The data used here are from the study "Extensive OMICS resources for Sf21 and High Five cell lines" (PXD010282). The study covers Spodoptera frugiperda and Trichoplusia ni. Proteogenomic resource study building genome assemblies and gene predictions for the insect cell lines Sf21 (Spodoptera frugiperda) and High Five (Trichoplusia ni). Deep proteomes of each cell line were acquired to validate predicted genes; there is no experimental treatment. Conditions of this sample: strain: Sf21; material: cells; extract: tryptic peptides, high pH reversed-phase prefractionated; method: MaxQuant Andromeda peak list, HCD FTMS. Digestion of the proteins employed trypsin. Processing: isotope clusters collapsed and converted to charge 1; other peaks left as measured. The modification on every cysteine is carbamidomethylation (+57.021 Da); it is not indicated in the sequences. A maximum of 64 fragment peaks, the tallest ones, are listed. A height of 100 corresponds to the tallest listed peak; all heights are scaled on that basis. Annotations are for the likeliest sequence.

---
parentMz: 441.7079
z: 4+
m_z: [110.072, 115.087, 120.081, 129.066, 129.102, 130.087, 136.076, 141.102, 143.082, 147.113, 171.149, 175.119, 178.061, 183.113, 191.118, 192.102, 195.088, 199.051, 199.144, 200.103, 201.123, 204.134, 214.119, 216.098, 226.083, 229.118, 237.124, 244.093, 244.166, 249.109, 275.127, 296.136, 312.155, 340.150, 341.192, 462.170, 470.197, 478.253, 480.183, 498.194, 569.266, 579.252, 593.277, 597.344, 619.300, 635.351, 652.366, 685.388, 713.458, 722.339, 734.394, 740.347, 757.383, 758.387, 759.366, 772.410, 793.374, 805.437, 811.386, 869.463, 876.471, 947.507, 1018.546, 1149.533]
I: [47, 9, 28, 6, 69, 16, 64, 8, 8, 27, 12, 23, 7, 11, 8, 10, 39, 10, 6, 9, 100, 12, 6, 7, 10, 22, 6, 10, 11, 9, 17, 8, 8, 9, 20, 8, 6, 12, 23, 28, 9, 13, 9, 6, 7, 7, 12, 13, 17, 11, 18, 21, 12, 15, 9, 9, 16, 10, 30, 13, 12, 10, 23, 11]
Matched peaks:
129.102 y1-H2O
110.072 imm. H
195.088 b2
811.386 y7
120.081 imm. F
498.194 b5
147.113 y1
480.183 b5-H2O
740.347 y6
341.192 y3
130.087 y1-NH3
793.374 y7-H2O
579.252 b6-H2O
204.134 y2
478.253 y4
722.339 y6-H2O
593.277 y5
296.136 b3
470.197 a5
Top candidate: GHTDSVQDIAFDHHGK
Assignment confidence: 99%
Could also be: none close
Modifications: none | Formula: C75H110N24O26 | Explained intensity: 41% | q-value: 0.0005 | Observed mass: 1762.802 Da | Order taken from the database: G1-H2, D4-S5, V6-I9